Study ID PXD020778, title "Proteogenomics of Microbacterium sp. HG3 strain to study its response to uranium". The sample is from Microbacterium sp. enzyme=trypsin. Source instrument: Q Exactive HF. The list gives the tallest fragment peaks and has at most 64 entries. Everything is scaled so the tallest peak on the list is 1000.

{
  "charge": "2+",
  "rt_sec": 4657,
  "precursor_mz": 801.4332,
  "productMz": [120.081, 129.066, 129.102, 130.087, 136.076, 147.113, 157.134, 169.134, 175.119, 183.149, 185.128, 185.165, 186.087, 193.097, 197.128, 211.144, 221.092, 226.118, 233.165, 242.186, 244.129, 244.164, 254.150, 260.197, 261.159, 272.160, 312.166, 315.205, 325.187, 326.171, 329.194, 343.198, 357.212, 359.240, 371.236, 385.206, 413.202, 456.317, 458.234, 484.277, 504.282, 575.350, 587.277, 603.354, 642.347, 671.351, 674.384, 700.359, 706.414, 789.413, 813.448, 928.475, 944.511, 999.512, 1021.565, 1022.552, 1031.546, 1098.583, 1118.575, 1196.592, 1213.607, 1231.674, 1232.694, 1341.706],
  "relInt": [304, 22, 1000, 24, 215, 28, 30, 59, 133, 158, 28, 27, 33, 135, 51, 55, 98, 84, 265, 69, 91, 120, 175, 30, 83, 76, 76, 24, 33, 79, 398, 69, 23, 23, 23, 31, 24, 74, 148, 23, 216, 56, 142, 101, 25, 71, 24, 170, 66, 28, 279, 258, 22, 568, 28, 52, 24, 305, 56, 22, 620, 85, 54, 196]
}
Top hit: FLKDVADLLEEPGR
Assignment confidence: 85%
Close rivals: FLKDVADILEEPGR (10%)
Mass alone cannot separate the I and L versions.
Mods: none; Formula: C72H116N18O23; Calculated monoisotopic mass: 1600.8461 Da; Precursor neutral mass: 1600.852 Da; Order not shown by the fragments: F1-L2, P12-G13
Interpreted peaks for the first candidate:
imm. F 120.081
y(1) 175.119
a(2) 233.165
int. LK 242.186
int. KD 244.129
b(2) 261.159
y(3)-NH3 312.166
y(3) 329.194
int. KDV 343.198
int. LKD 357.212
y(4) 458.234
b(4) 504.282
y(5) 587.277
b(5) 603.354
y(12)++ 671.351
b(6) 674.384
y(6) 700.359
b(7) 789.413
y(7) 813.448
y(8) 928.475
y(9) 999.512
y(10) 1098.583
y(11)-NH3 1196.592
y(11) 1213.607
y(12) 1341.706